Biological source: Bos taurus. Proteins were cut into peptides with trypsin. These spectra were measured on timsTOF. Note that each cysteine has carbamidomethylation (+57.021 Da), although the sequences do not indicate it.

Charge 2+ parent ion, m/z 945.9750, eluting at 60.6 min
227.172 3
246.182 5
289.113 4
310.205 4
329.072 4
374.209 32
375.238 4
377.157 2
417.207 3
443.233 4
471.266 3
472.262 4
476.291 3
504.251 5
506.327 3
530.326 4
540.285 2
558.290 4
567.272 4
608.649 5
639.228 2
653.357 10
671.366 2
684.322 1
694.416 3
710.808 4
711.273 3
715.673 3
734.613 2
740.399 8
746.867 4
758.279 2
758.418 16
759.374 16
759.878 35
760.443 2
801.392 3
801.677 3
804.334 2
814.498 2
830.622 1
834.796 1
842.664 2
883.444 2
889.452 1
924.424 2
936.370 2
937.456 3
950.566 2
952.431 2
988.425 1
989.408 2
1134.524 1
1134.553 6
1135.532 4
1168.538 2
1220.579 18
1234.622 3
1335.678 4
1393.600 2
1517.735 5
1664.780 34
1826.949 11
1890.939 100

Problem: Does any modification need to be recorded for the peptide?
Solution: Yes, it bears oxidation on M3 and oxidation on M10.

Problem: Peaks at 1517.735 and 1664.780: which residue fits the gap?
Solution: Observed 147.045, residue mass 147.035, matched to methionine (M) with oxidation.

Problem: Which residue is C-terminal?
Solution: Lysine (K)

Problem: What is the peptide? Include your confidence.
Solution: ILM[Oxidation]PSLSPTM[Oxidation]EEGNIVK, 99%

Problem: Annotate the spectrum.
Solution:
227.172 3 b2
246.182 5 y2
289.113 4 none
310.205 4 none
329.072 4 none
374.209 32 b3
375.238 4 none
377.157 2 none
417.207 3 none
443.233 4 none
471.266 3 b4
472.262 4 none
476.291 3 none
504.251 5 none
506.327 3 none
530.326 4 y5
540.285 2 b5-H2O
558.290 4 b5
567.272 4 y10++
608.649 5 none
639.228 2 none
653.357 10 b6-H2O
671.366 2 b6
684.322 1 none
694.416 3 none
710.808 4 none
711.273 3 none
715.673 3 none
734.613 2 none
740.399 8 b7-H2O
746.867 4 none
758.279 2 none
758.418 16 b7
759.374 16 y14++
759.878 35 none
760.443 2 none
801.392 3 none
801.677 3 none
804.334 2 none
814.498 2 none
830.622 1 none
834.796 1 none
842.664 2 none
883.444 2 none
889.452 1 y16++
924.424 2 none
936.370 2 none
937.456 3 parent-NH3++
950.566 2 none
952.431 2 none
988.425 1 none
989.408 2 none
1134.524 1 none
1134.553 6 none
1135.532 4 none
1168.538 2 none
1220.579 18 y11
1234.622 3 none
1335.678 4 none
1393.600 2 none
1517.735 5 y14
1664.780 34 y15
1826.949 11 none
1890.939 100 parent